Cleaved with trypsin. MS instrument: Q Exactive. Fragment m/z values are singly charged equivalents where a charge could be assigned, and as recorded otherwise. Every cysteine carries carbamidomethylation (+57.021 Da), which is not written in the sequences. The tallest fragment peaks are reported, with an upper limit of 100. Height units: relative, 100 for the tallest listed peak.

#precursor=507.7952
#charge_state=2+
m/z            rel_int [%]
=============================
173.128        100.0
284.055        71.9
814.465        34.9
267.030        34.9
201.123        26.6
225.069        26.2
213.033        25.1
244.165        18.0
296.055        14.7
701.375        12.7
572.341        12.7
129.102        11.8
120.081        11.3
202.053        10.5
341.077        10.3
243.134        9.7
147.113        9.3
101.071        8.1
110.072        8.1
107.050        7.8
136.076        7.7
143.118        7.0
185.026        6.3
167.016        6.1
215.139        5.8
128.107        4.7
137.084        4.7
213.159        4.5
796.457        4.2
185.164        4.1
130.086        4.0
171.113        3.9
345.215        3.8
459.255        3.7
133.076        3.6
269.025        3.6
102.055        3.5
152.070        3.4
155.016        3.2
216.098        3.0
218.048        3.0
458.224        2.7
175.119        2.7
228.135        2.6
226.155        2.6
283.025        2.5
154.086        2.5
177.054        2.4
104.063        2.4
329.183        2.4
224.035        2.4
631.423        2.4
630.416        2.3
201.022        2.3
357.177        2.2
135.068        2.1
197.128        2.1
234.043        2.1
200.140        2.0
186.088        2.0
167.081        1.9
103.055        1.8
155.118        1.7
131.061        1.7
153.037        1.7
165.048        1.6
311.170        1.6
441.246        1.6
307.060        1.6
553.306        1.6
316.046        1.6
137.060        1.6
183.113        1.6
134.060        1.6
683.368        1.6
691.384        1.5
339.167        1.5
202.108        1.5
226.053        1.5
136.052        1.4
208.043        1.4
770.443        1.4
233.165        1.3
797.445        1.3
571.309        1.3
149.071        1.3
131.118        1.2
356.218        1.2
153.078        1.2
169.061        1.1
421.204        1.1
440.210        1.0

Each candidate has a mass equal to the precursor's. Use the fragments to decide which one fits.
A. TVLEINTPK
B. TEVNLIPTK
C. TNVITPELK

A, i.e. TVLEINTPK.

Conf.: 0.99
Peak annotations: 102.055 is imm E | 129.102 is y1-H2O | 130.086 is y1-NH3 | 147.113 is y1 | 173.128 is a2 | 183.113 is b2-H2O | 201.123 is b2 | 226.155 is y2-H2O | 244.165 is y2 | 311.170 is internal-INT-H2O | 329.183 is internal-INT | 339.167 is internal-EIN-H2O | 345.215 is y3 | 356.218 is internal-LEI | 357.177 is internal-EIN | 441.246 is y4-H2O | 458.224 is internal-EINT | 459.255 is y4 | 572.341 is y5 | 683.368 is y6-H2O | 701.375 is y6 | 796.457 is y7-H2O | 797.445 is y7-NH3 | 814.465 is y7